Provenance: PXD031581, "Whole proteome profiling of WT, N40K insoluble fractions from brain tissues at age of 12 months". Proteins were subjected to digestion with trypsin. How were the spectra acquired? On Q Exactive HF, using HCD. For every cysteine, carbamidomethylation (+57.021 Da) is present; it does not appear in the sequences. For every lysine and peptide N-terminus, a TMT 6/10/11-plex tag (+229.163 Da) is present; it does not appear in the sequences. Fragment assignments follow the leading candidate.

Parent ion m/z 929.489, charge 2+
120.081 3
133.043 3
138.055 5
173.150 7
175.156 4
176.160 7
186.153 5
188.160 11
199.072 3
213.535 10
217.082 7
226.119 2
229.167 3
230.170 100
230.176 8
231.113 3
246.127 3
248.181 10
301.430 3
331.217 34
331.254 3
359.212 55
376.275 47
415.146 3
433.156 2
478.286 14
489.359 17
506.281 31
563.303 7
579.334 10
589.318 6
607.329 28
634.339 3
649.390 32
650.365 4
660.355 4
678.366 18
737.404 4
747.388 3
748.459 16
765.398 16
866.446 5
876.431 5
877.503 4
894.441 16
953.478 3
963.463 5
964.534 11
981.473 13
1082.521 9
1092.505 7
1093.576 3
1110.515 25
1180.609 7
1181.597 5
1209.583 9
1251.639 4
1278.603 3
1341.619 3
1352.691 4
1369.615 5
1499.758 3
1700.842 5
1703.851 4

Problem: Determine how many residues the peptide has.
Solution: It has 12 residues.

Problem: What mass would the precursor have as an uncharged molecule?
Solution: Evaluating 2 × (m/z − 1.00728) gives 1856.963 Da.

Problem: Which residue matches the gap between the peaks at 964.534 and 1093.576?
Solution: The match is glutamate (E): gap 129.042, residue mass 129.043.

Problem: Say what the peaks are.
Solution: F immonium 120.081, C(cam) immonium 133.043, int. SE-H2O 199.072, int. SE 217.082, tag ion 230.170, a1 331.217, b1 359.212, y1 376.275, int. SESE 433.156, a2 478.286, y2 489.359, b2 506.281, a3 579.334, b3-H2O 589.318, b3 607.329, y3 649.390, b4-H2O 660.355, b4 678.366, a5 737.404, b5-H2O 747.388, y4 748.459, b5 765.398, a6 866.446, b6-H2O 876.431, y5 877.503, b6 894.441, a7 953.478, b7-H2O 963.463, y6 964.534, b7 981.473, a8 1082.521, b8-H2O 1092.505, y7 1093.576, b8 1110.515, y8 1180.609, b9 1209.583, y9 1251.639, a10 1341.619, y10 1352.691, b10 1369.615, y11 1499.758

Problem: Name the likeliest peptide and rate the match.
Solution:
- EFTASESEVCIK, probability 99%

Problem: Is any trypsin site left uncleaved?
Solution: No missed sites.

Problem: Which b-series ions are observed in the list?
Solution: b1, b2, b3, b4, b5, b6, b7, b8, b9 and b10.

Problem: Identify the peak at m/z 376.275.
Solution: The ion observed at m/z 376.275 is y1. It represents the last residue (K), charge 1+.

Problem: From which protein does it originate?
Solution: Phosphodiesterase (Pde4b, Q8VBU5), residues 9 to 20.